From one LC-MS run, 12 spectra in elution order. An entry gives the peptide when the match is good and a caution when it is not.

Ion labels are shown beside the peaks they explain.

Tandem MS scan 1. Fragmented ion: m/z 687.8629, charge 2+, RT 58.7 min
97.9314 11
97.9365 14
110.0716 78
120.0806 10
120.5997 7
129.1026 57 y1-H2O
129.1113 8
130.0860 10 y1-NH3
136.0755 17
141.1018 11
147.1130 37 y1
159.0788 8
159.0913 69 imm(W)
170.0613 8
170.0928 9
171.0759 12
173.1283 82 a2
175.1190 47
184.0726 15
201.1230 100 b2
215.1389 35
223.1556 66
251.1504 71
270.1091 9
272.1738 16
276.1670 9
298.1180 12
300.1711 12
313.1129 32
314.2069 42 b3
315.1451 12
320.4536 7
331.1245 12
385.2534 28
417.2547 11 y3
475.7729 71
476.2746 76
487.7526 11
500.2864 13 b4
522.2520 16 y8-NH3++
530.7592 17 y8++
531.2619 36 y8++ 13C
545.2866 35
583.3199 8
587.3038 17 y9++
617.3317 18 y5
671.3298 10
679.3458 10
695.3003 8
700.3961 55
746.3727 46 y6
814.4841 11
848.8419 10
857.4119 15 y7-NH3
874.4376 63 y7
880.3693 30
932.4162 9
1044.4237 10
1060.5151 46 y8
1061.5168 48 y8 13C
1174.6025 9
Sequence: SLIWQEAENRK at M+1
How sure: very strong, 99%
Modifications: none; Share of listed intensity explained: 44%; Backbone bonds with an ion: 7 of 10; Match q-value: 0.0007

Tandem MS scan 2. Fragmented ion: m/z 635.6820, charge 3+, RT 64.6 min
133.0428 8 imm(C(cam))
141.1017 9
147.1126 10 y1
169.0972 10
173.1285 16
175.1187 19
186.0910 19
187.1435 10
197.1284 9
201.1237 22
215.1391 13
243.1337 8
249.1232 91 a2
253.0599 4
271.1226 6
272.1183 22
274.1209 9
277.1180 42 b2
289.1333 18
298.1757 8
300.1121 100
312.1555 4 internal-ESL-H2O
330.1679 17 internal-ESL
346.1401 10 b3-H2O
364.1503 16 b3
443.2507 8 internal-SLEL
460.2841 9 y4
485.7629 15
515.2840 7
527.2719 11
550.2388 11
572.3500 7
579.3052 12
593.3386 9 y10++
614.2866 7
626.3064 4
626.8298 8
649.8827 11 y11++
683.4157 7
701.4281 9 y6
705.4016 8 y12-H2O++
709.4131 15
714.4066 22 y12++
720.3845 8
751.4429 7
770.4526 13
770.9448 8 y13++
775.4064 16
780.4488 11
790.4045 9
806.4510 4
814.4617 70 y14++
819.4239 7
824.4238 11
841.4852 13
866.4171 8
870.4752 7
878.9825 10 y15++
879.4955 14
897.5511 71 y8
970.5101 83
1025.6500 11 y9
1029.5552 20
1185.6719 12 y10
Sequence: FESLELC(cam)KPVLQQGKK at M+1
How sure: very strong, 99%
Modifications: carbamidomethylation on C7; Share of listed intensity explained: 42%; Backbone bonds with an ion: 11 of 15; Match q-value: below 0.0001

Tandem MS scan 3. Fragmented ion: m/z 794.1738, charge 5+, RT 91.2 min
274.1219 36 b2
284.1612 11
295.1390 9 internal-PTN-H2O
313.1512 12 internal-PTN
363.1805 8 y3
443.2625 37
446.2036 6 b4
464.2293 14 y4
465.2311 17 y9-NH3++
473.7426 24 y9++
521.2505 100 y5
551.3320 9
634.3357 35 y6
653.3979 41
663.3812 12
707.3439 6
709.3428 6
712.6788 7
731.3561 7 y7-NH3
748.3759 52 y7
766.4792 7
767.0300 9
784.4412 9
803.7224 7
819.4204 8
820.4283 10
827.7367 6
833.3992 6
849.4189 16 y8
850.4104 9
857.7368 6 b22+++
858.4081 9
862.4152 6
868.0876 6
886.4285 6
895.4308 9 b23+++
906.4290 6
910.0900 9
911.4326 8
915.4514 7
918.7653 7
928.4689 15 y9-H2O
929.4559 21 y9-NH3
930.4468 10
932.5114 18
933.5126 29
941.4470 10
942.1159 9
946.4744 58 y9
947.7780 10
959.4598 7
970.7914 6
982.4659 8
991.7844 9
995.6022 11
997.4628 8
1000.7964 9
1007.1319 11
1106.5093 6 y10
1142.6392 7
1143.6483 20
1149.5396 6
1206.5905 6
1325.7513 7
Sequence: LC(cam)TAVNEIDKQLGFQHTEEHGYLSSC(cam)PTNLGTGMR at M+3
How sure: moderate, 80%
Alternative assignments: LC(cam)TAVN(deam)EIDKQLGFQHTEEHGYLSSC(cam)PTNLGTGMR at M+2 (very weak, 5%)

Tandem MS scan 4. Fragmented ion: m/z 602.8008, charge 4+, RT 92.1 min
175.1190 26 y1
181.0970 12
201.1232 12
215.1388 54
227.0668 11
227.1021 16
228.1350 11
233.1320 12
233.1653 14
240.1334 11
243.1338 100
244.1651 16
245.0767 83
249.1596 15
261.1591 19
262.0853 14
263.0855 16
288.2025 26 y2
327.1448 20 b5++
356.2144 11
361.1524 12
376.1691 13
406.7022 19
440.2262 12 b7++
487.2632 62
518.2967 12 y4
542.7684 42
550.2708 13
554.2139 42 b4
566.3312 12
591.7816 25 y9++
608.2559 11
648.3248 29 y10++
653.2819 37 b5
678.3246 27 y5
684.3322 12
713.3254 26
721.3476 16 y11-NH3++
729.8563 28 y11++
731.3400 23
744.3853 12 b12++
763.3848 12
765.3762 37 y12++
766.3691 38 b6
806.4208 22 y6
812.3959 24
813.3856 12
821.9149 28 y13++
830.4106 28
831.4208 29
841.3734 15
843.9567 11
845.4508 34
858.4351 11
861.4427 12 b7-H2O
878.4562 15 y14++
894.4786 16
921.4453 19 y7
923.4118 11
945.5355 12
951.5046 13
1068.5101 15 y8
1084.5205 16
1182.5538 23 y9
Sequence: AC(cam)QH(cam)VILAYLNFDKC(cam)TELR
How sure: weak, 50%
Alternative assignments: (cam)-AC(cam)QHVILAYLNFDKC(cam)TELR (very weak, 20%)

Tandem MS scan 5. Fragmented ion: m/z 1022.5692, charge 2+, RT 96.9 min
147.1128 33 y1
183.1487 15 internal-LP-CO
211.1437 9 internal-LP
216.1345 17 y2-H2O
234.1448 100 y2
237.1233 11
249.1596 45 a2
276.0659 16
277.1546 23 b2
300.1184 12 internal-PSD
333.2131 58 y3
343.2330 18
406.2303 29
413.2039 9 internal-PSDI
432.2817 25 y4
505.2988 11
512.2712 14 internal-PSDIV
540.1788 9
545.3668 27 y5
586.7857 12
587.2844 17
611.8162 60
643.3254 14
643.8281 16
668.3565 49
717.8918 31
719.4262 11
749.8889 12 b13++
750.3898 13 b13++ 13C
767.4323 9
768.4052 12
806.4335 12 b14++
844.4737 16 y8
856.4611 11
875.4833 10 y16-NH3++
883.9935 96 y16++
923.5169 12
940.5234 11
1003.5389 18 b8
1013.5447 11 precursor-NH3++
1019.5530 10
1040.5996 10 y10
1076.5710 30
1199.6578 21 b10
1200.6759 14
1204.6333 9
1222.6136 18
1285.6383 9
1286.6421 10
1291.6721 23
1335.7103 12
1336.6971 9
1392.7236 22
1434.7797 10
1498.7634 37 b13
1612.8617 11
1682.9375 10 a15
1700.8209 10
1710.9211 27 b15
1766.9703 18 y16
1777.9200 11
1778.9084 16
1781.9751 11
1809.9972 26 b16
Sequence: YLPLSC(cam)LRPVPSDIVVSK at M+1
How sure: very strong, 99%
Modifications: carbamidomethylation on C6; Share of listed intensity explained: 55%; Backbone bonds with an ion: 8 of 17; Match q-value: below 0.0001

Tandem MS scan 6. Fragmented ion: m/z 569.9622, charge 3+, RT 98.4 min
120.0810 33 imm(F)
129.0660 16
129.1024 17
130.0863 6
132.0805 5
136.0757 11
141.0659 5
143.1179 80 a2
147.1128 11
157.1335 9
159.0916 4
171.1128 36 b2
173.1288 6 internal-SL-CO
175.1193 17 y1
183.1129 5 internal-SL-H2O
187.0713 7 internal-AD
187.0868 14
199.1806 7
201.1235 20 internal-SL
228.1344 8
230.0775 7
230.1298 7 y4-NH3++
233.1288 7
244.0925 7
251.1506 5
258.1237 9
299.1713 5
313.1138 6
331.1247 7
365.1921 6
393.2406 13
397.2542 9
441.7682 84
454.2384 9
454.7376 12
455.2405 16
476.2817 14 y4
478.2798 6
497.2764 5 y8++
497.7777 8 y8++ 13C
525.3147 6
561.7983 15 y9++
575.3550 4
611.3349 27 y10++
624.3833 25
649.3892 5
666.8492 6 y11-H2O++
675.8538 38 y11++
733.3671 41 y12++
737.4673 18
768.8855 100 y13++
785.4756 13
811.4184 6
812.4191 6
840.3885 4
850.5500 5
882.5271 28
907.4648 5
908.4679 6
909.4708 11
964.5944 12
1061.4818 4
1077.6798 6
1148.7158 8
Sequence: GLADEVEFVRDTSLR at M+1
How sure: very strong, 99%
Modifications: none; Share of listed intensity explained: 48%; Backbone bonds with an ion: 8 of 14; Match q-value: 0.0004

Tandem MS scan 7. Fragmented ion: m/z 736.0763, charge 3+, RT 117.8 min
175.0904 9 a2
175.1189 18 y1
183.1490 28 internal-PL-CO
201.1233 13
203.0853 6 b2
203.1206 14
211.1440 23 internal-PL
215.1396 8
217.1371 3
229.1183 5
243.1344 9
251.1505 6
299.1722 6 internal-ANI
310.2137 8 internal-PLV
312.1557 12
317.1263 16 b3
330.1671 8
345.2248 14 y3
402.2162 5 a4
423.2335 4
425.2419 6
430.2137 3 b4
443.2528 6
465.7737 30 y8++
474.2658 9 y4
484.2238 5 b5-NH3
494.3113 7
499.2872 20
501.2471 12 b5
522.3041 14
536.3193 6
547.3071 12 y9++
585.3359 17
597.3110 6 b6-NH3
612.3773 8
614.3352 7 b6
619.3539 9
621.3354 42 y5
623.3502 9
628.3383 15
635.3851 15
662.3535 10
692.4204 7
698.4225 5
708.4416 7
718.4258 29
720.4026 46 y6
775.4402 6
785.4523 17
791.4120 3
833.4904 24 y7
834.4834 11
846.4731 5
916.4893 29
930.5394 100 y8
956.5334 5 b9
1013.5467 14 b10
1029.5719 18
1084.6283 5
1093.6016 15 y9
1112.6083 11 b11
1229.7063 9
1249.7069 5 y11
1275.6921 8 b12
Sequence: MANIAIKDVGVYPLVFEGIR at M+1
How sure: very strong, 99%
Modifications: none; Share of listed intensity explained: 57%; Backbone bonds with an ion: 15 of 19; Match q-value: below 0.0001

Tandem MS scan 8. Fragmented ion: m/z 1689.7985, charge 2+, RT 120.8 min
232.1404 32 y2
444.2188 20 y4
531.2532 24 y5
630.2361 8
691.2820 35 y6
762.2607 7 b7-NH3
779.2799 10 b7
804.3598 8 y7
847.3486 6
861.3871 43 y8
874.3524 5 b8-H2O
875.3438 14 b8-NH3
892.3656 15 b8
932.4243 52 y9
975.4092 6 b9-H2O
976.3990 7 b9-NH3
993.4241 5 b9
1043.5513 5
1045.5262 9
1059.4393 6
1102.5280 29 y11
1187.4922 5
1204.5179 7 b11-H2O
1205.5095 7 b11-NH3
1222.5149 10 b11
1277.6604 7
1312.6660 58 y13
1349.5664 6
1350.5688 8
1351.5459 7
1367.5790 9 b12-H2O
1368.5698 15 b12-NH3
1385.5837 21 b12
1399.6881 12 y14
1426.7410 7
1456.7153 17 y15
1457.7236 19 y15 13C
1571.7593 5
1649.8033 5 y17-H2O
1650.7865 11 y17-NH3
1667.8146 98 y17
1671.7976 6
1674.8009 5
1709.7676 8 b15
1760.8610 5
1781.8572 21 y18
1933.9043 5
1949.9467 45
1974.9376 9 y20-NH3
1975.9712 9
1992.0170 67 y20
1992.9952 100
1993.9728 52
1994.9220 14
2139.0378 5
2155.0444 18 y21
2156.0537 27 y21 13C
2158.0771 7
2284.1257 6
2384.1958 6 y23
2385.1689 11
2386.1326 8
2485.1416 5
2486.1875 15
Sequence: YVDDDGNITTQYPLNPNGSPLGIAGLC(cam)SPDGR at M+2
How sure: very strong, 98%
Modifications: carbamidomethylation on C27; Share of listed intensity explained: 67%; Backbone bonds with an ion: 18 of 31; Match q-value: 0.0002

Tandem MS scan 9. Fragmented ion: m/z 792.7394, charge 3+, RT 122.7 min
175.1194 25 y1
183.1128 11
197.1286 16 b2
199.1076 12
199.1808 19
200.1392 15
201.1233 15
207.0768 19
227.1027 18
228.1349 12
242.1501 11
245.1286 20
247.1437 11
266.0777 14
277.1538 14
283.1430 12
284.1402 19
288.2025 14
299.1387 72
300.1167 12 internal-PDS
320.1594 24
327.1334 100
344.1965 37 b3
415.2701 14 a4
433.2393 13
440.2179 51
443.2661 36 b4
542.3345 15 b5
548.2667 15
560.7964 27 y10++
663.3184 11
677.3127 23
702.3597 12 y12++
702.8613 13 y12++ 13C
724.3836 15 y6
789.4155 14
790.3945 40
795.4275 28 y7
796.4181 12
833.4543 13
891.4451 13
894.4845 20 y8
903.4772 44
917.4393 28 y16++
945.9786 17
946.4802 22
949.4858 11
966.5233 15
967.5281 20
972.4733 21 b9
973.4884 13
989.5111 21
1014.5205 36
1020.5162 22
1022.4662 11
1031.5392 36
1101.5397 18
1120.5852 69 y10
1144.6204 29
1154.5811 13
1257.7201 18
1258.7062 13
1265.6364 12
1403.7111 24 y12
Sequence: VPFVVPDSMPWPEVANAINHR at M+1
How sure: very strong, 99%
Modifications: none; Share of listed intensity explained: 29%; Backbone bonds with an ion: 10 of 20; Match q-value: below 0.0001

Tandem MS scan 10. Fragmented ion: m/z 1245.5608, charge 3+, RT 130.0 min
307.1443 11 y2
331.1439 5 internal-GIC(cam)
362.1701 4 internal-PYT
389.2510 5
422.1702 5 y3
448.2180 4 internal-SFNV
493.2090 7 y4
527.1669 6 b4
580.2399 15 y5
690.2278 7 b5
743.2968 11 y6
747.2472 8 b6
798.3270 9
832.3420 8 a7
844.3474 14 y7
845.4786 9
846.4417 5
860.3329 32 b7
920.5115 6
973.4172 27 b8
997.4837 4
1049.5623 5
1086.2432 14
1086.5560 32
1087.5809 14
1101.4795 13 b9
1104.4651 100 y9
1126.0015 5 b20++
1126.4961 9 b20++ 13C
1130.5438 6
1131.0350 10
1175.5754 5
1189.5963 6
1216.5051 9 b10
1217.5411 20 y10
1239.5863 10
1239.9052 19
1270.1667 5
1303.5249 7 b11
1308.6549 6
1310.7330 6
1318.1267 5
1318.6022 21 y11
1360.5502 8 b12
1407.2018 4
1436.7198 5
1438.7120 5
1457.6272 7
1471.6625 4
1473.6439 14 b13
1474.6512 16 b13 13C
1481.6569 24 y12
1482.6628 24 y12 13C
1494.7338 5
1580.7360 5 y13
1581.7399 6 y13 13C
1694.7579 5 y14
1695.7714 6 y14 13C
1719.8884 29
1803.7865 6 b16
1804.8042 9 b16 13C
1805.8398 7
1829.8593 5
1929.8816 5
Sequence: HDNC(cam)YGIIQDSGIC(cam)GLSFNVYTLPYTYSADC(cam)K at M+3
How sure: strong, 95%
Modifications: carbamidomethylation on C4, carbamidomethylation on C14 and carbamidomethylation on C31; Share of listed intensity explained: 65%; Backbone bonds with an ion: 23 of 31; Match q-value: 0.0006

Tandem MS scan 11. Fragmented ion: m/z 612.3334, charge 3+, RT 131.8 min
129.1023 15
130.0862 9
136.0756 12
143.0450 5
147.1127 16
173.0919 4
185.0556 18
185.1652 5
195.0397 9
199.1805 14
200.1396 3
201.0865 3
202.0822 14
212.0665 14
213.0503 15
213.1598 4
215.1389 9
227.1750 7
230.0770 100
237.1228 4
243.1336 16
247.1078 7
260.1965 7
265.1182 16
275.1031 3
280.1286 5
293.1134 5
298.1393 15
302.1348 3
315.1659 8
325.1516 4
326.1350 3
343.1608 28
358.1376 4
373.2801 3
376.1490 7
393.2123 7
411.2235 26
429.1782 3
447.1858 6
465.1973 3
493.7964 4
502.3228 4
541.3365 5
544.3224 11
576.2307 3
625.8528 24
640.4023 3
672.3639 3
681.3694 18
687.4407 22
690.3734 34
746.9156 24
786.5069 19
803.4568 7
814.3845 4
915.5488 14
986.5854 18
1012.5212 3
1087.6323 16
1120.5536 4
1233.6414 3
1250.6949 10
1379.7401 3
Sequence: no peptide assigned

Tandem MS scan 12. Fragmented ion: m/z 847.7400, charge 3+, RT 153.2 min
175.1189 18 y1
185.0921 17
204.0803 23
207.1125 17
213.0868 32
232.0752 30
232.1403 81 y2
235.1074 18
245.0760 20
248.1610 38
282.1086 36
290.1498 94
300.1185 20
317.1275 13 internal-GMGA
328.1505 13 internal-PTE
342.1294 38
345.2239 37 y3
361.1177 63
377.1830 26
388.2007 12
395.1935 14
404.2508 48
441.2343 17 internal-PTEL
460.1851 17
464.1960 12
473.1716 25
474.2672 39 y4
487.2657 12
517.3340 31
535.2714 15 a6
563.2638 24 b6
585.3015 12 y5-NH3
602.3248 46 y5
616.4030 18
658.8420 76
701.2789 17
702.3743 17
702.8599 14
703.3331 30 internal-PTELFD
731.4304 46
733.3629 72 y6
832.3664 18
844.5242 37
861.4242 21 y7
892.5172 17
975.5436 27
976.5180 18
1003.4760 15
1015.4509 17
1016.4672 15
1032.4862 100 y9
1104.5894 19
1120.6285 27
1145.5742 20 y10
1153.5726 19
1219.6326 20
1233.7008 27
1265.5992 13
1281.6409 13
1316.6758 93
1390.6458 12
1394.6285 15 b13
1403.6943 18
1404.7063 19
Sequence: VGMGAFPTELFDELGNQMQEIGR at M+2
How sure: very strong, 99%
Modifications: none; Share of listed intensity explained: 31%; Backbone bonds with an ion: 10 of 22; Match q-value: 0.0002

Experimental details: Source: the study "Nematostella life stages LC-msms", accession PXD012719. Species of origin: Nematostella vectensis. Protease: trypsin. How were the spectra acquired? On Q Exactive, using HCD.